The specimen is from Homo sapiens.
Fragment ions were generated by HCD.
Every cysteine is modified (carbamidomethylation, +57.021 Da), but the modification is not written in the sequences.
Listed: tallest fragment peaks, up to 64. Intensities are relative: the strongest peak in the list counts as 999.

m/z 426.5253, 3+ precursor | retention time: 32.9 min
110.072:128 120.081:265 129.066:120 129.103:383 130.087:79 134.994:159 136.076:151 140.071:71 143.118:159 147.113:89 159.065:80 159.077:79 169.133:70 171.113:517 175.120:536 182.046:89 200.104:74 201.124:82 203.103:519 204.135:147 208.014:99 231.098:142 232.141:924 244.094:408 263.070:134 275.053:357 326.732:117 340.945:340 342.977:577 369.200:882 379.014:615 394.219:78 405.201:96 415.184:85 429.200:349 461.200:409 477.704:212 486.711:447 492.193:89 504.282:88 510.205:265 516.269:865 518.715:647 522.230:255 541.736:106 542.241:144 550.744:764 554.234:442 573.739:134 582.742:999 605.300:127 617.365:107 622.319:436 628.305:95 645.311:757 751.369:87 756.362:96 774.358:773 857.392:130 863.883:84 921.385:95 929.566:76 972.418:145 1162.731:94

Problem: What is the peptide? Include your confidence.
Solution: LGADM(+15.99)EEFHGR
Posterior probability: 0.99

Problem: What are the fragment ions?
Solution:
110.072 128 imm H
120.081 265 imm F
129.066 120 internal-GA
129.103 383 ?
130.087 79 ?
134.994 159 ?
136.076 151 ?
140.071 71 ?
143.118 159 a2+
147.113 89 ?
159.065 80 ?
159.077 79 ?
169.133 70 ?
171.113 517 b2+
175.120 536 y1+
182.046 89 ?
200.104 74 ?
201.124 82 ?
203.103 519 ?
204.135 147 ?
208.014 99 ?
231.098 142 ?
232.141 924 y2+
244.094 408 internal-GAD
263.070 134 internal-DM(+15.99)
275.053 357 ?
326.732 117 ?
340.945 340 ?
342.977 577 ?
369.200 882 y3+
379.014 615 ?
394.219 78 ?
405.201 96 ?
415.184 85 ?
429.200 349 y7-CH4SO++
461.200 409 y7++
477.704 212 ?
486.711 447 y8-CH4SO++
492.193 89 ?
504.282 88 ?
510.205 265 y8-NH3++
516.269 865 y4+
518.715 647 y8++
522.230 255 y9-CH4SO++
541.736 106 ?
542.241 144 ?
550.744 764 y10-CH4SO++
554.234 442 y9++
573.739 134 y10-H2O++
582.742 999 y10++
605.300 127 ?
617.365 107 ?
622.319 436 ?
628.305 95 ?
645.311 757 y5+
751.369 87 ?
756.362 96 ?
774.358 773 y6+
857.392 130 y7-CH4SO+
863.883 84 ?
921.385 95 y7+
929.566 76 ?
972.418 145 y8-CH4SO+
1162.731 94 ?